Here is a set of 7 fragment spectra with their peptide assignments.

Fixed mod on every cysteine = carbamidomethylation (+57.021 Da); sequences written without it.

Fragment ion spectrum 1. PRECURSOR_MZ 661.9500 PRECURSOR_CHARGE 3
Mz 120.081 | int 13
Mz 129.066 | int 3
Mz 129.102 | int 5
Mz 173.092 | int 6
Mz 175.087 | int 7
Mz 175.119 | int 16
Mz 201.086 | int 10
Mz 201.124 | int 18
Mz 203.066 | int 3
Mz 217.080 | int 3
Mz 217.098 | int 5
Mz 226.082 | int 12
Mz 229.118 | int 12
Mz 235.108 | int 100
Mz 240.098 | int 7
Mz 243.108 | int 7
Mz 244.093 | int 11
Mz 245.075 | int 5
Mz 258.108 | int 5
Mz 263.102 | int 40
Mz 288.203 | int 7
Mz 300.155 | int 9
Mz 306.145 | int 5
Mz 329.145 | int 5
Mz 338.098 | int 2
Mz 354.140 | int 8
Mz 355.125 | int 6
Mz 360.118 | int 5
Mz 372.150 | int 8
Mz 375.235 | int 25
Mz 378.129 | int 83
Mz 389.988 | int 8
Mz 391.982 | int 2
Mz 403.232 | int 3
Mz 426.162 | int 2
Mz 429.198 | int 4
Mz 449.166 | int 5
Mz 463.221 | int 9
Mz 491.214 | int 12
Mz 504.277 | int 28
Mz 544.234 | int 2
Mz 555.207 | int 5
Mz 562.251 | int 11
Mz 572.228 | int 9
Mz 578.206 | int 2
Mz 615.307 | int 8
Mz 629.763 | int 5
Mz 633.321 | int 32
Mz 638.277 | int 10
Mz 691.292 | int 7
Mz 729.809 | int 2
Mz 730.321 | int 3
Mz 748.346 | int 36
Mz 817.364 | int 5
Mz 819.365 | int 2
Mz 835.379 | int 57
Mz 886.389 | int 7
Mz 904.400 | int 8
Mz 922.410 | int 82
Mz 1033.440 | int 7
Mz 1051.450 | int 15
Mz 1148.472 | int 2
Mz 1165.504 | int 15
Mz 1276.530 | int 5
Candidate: DFDIAEQNESSDEESLR
Posterior probability: 0.99
Mods: none | Molecular formula: C80H122N22O37 | Calculated monoisotopic mass: 1982.8341 Da | Explained intensity: 90%
Explained peaks: 235.108 -> a2, 378.129 -> b3, 922.410 -> y8, 835.379 -> y7, 263.102 -> b2, 748.346 -> y6, 633.321 -> y5, 504.277 -> y4, 375.235 -> y3, 201.124 -> int. SL, 175.119 -> y1, 1165.504 -> y10, 1051.450 -> y9, 120.081 -> imm. F, 229.118 -> int. DI, 491.214 -> b4, 226.082 -> int. NE-H2O, 244.093 -> int. NE, 562.251 -> b5, 201.086 -> int. AE, 638.277 -> y11-H2O++, 463.221 -> a4, 300.155 -> int. DIA, 615.307 -> y5-H2O, 904.400 -> y8-H2O, 354.140 -> int. EQN-H2O, 372.150 -> int. EQN, 691.292 -> b6, 288.203 -> y2, 240.098 -> int. EQ-H2O, 243.108 -> int. QN, 1033.440 -> y9-H2O, 173.092 -> int. AE-CO, 329.145 -> int. AEQ, 360.118 -> b3-H2O, 817.364 -> y7-H2O, 258.108 -> int. EQ, 245.075 -> int. DE, 1276.530 -> y11-NH3, 429.198 -> int. DIAE, 203.066 -> int. SD, 217.080 -> int. ES, 1148.472 -> y10-NH3, 544.234 -> b5-H2O

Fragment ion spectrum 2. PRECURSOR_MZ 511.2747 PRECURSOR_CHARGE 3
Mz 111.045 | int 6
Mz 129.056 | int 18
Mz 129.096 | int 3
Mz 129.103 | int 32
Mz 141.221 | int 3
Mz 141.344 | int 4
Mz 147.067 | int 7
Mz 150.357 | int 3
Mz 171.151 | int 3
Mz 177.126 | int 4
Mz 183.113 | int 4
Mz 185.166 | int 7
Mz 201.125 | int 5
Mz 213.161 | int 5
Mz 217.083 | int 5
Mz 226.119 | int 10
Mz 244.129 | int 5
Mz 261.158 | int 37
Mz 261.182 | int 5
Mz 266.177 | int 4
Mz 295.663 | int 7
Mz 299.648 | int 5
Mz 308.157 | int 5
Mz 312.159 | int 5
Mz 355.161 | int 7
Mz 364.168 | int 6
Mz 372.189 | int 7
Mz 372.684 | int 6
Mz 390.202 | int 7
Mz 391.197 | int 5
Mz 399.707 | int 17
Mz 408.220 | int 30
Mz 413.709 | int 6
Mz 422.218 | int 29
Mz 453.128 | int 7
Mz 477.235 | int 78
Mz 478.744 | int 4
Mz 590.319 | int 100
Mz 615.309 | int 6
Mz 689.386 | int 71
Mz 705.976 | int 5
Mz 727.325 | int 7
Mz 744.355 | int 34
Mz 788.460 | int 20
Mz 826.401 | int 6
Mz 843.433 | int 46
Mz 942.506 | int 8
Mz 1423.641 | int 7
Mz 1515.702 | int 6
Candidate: KKDNEEVVLSENK
Posterior probability: 0.99
Mods: none | Molecular formula: C64H110N18O25 | Calculated monoisotopic mass: 1530.7890 Da | Explained intensity: 77%
Explained peaks: 590.319 -> y5, 477.235 -> y4, 689.386 -> y6, 843.433 -> b7, 261.158 -> y2, 744.355 -> b6, 129.103 -> b2++, 422.218 -> b7++, 788.460 -> y7, 942.506 -> b8, 185.166 -> int. VL-CO, 390.202 -> y3, 372.189 -> y3-H2O, 727.325 -> b6-NH3, 295.663 -> y5++, 615.309 -> b5, 826.401 -> b7-NH3, 364.168 -> b6-NH3++, 372.684 -> b6++, 413.709 -> b7-NH3++, 217.083 -> int. SE, 299.648 -> b5-NH3++, 244.129 -> y2-NH3, 308.157 -> b5++, 201.125 -> int. LS, 213.161 -> int. VL, 183.113 -> int. LS-H2O

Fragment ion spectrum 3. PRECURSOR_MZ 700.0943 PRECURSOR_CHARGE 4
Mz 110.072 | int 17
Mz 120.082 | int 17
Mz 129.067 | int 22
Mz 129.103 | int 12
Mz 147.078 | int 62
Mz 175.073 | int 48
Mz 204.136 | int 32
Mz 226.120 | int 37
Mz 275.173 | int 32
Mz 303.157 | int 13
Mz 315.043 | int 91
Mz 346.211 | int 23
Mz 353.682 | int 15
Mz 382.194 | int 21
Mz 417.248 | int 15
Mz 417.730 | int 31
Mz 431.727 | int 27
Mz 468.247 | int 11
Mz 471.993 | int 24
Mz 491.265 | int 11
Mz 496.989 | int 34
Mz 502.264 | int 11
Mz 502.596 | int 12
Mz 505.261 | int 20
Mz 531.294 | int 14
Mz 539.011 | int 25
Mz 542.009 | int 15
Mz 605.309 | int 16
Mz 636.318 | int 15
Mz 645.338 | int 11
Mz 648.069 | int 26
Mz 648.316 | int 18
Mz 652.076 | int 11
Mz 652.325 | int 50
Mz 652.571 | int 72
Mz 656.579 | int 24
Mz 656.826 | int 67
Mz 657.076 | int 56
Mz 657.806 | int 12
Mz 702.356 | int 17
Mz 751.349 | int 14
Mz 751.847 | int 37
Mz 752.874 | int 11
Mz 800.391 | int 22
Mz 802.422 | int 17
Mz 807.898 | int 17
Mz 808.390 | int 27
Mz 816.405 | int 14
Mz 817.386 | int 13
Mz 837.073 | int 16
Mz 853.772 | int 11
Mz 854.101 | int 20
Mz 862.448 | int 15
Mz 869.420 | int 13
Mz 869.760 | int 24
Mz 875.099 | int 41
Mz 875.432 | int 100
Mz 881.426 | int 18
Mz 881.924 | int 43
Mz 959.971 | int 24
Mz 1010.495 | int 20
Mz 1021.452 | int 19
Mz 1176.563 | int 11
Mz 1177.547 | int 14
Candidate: SSPQLEHTGVFLSTHGVGM(+15.99)NGNNAAAGK
Posterior probability: 0.90
Mods: oxidation on M19 | Molecular formula: C117H185N37O41S | Calculated monoisotopic mass: 2796.3249 Da | Explained intensity: 42%
Explained peaks: 875.432 -> y26+++ 13C, 656.826 -> y26++++ 13C, 147.078 -> a2, 657.076 -> y26++++ 13C2, 175.073 -> b2, 875.099 -> y26+++, 275.173 -> y3, 204.136 -> y2, 656.579 -> y26++++, 346.211 -> y4, 881.426 -> y18++, 807.898 -> y17++, 110.072 -> imm. H, 120.082 -> imm. F, 702.356 -> y8, 605.309 -> int. PQLEH, 417.248 -> y5, 816.405 -> y9, 531.294 -> y6, 751.349 -> y16++, 129.103 -> y1-H2O, 468.247 -> int. PQLE, 1176.563 -> y13, 645.338 -> y7

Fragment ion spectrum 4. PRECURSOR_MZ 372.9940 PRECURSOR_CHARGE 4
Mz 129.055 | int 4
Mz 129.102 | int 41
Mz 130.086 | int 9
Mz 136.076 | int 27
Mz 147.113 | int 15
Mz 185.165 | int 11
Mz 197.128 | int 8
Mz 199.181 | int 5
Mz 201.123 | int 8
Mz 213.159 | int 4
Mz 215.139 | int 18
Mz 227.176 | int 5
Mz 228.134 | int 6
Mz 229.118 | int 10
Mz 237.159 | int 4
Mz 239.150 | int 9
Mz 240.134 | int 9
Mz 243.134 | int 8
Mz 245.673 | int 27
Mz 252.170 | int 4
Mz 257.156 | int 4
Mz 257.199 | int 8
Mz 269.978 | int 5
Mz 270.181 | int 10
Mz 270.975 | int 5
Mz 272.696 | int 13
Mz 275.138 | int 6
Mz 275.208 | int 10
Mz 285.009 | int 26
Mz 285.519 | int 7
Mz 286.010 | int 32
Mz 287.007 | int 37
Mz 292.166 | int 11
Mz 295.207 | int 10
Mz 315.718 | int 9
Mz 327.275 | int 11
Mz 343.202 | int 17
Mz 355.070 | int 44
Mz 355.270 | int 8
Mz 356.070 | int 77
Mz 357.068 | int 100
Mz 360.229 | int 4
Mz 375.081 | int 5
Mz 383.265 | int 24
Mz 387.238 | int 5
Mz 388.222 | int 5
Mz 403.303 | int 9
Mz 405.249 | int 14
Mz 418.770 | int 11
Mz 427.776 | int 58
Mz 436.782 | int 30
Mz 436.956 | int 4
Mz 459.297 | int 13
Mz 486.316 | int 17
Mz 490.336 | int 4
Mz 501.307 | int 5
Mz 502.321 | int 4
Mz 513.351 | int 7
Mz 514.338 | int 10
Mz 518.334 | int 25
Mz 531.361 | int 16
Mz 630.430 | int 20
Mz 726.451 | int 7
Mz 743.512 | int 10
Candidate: YKLLVELVQKKK
Posterior probability: 0.99
Mods: none | Molecular formula: C71H125N17O17 | Calculated monoisotopic mass: 1487.9439 Da | Explained intensity: 38%
Explained peaks: 427.776 -> y7-H2O++, 129.102 -> y1-H2O, 436.782 -> y7++, 136.076 -> imm. Y, 518.334 -> b4, 630.430 -> y5, 486.316 -> y8++, 531.361 -> y4, 147.113 -> y1, 405.249 -> b3, 292.166 -> b2, 743.512 -> y6, 514.338 -> y4-NH3, 275.208 -> y2, 315.718 -> y5++, 403.303 -> y3, 130.086 -> y1-NH3, 355.270 -> int. KLL, 257.199 -> y2-H2O, 513.351 -> y4-H2O, 275.138 -> b2-NH3, 387.238 -> b3-H2O, 388.222 -> b3-NH3, 501.307 -> b4-NH3, 490.336 -> a4

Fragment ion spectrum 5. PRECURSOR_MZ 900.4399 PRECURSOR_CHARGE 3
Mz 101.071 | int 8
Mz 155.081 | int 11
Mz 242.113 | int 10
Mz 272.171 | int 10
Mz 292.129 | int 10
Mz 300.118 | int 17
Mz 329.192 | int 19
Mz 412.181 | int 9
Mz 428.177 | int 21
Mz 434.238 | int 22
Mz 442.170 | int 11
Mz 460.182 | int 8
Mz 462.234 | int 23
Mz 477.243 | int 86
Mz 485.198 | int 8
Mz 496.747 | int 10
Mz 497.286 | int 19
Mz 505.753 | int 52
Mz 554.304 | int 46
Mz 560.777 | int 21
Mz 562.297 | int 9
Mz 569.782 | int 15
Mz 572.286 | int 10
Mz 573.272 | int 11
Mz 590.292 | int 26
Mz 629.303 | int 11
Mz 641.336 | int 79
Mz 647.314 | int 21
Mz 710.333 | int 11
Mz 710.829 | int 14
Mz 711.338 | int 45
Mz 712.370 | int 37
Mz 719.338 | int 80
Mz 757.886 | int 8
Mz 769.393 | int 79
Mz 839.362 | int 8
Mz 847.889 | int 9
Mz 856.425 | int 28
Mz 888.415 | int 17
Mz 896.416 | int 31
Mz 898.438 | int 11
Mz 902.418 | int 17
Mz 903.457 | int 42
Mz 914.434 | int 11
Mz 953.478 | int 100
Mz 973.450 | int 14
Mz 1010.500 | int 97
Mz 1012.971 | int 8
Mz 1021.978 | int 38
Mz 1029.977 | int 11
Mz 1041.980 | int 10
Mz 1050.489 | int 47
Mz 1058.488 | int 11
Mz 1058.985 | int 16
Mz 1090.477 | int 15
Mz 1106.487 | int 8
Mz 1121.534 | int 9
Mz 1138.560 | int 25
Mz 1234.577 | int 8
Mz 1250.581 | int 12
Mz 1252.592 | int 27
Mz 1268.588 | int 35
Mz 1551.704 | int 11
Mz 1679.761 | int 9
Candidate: (+42.01)-GFSGLQGPPGPPGSPGEQGPSGASGPAGPR
Posterior probability: 0.90
Mods: acetylation on the N-terminus | Molecular formula: C116H175N35O40 | Calculated monoisotopic mass: 2698.2736 Da | Explained intensity: 54%
Explained peaks: 953.478 -> y11, 1010.500 -> y12, 477.243 -> y11++, 641.336 -> y7, 769.393 -> y9, 505.753 -> y12++, 554.304 -> y6, 711.338 -> y16++, 712.370 -> y8, 856.425 -> y10, 1138.560 -> y13, 560.777 -> y13-H2O++, 497.286 -> y5, 329.192 -> y3, 569.782 -> y13++, 1250.581 -> y14-NH3, 155.081 -> int. GP, 242.113 -> int. PGS, 496.747 -> y12-H2O++, 292.129 -> int. FSG, 272.171 -> y2, 1121.534 -> y13-NH3, 412.181 -> int. PGEQ, 101.071 -> imm. Q

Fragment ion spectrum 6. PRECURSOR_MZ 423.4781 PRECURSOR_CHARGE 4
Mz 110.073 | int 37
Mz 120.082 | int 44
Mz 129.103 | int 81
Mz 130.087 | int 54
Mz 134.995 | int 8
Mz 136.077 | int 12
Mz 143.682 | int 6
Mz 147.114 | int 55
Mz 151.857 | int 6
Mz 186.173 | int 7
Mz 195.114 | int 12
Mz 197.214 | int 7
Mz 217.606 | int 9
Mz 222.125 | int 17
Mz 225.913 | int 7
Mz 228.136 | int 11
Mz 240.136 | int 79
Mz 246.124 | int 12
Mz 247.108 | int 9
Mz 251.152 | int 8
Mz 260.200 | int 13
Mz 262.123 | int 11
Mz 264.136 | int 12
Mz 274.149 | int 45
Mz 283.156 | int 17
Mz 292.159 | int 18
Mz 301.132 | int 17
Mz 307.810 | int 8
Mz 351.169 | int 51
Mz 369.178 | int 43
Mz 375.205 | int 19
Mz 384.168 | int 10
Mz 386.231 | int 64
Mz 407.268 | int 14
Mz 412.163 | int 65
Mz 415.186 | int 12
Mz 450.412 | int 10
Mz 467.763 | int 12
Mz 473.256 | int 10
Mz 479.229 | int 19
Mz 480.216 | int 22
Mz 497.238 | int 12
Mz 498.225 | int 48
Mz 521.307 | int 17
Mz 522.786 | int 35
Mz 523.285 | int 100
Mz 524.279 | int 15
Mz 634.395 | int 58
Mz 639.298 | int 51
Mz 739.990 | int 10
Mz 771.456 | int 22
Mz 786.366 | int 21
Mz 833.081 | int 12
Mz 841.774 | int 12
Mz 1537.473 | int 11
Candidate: EKEEIQYHLNFLK
Posterior probability: 0.99
Mods: none | Molecular formula: C78H119N19O23 | Calculated monoisotopic mass: 1689.8726 Da | Explained intensity: 58%
Explained peaks: 523.285 -> y8-NH3++, 129.103 -> y1-H2O, 240.136 -> b2-H2O, 386.231 -> y6++, 634.395 -> y5, 147.114 -> y1, 130.087 -> y1-NH3, 498.225 -> b4-H2O, 120.082 -> imm. F, 369.178 -> b3-H2O, 110.073 -> imm. H, 771.456 -> y6, 375.205 -> int. LNF, 521.307 -> y4, 301.132 -> int. YH, 407.268 -> y3, 260.200 -> y2, 467.763 -> y7++, 136.077 -> imm. Y, 228.136 -> int. LN, 251.152 -> int. HL

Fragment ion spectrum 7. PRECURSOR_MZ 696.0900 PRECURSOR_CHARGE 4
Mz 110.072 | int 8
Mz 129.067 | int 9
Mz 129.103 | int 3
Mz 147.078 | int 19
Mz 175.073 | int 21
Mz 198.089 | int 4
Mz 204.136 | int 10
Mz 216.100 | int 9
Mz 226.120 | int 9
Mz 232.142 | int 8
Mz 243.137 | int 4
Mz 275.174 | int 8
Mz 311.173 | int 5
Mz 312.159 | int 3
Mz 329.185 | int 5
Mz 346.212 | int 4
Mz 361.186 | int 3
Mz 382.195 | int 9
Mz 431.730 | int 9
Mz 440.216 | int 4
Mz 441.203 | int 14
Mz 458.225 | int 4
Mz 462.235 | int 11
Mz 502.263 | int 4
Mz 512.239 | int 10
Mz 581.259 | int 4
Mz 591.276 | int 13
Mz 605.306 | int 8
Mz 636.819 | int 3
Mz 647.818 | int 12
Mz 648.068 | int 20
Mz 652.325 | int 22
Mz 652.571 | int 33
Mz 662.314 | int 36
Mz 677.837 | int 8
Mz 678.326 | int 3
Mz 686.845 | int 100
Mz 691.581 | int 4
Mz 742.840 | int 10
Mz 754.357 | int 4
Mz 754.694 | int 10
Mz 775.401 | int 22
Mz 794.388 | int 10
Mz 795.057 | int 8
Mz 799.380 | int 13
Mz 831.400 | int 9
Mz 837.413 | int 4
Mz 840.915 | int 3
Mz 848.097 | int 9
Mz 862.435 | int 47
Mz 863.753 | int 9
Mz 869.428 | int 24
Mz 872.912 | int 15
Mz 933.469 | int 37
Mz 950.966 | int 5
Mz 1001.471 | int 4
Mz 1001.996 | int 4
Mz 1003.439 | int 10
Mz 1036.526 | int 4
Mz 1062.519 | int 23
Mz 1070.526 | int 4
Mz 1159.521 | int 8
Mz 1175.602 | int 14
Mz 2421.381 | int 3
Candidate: SSPQLEHTGVFLSTHGVGMNGNNAAAGK
Posterior probability: 0.90
Mods: none | Molecular formula: C117H185N37O40S | Calculated monoisotopic mass: 2780.3300 Da | Explained intensity: 16%
Explained peaks: 175.073 -> b2, 147.078 -> a2, 799.380 -> y9-NH3, 204.136 -> y2, 831.400 -> b16-NH3++, 275.174 -> y3, 110.072 -> imm. H, 329.185 -> y4-NH3, 346.212 -> y4, 1001.996 -> y21++, 837.413 -> y25+++, 1070.526 -> y22++, 691.581 -> precursor-H2O++++, 1036.526 -> b10, 129.103 -> y1-H2O

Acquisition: The origin of the sample is Homo sapiens. enzyme=trypsin. The spectra were recorded with HCD fragmentation.